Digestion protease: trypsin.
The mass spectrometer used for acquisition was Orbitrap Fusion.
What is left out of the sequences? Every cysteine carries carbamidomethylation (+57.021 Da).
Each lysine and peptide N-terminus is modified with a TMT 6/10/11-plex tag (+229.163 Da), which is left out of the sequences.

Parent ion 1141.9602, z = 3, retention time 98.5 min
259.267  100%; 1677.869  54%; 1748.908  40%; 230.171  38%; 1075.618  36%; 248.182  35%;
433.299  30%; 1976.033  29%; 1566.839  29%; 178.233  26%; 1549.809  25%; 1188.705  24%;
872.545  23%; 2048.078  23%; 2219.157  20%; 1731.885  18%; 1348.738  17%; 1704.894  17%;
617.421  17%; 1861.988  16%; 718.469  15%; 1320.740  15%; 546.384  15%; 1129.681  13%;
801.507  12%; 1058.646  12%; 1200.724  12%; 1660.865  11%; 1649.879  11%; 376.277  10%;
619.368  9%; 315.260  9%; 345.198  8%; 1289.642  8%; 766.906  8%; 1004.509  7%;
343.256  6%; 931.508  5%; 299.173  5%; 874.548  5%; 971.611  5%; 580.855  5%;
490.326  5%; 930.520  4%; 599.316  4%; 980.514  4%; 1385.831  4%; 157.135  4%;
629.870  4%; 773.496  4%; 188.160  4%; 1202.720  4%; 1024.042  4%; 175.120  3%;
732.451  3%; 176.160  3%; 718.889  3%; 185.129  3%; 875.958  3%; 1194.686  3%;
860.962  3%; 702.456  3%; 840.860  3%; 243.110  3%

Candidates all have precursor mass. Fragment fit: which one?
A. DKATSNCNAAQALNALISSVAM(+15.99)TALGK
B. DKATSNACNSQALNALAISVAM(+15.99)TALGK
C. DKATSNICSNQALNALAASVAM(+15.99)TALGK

C

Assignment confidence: 0.99
Fragment ions: 157.135 [AL-CO internal], 185.129 [AL internal], 230.171 [intact tag], 243.110 [NQ internal], 299.173 [ALN internal], 345.198 [b1], 376.277 [y1], 433.299 [y2], 546.384 [y3], 617.421 [y4], 702.456 [b2], 718.469 [y5], 773.496 [b3], 801.507 [y6-CH4SO], 872.545 [y7-CH4SO], 874.548 [b4], 931.508 [b13++], 971.611 [y8-CH4SO], 1024.042 [b15++], 1058.646 [y9-CH4SO], 1075.618 [b6], 1129.681 [y10-CH4SO], 1188.705 [b7], 1200.724 [y11-CH4SO], 1320.740 [a8], 1348.738 [b8], 1549.809 [b10], 1649.879 [a11], 1677.869 [b11], 1731.885 [b12-NH3], 1748.908 [b12], 1861.988 [b13], 1976.033 [b14], 2219.157 [y20-NH3]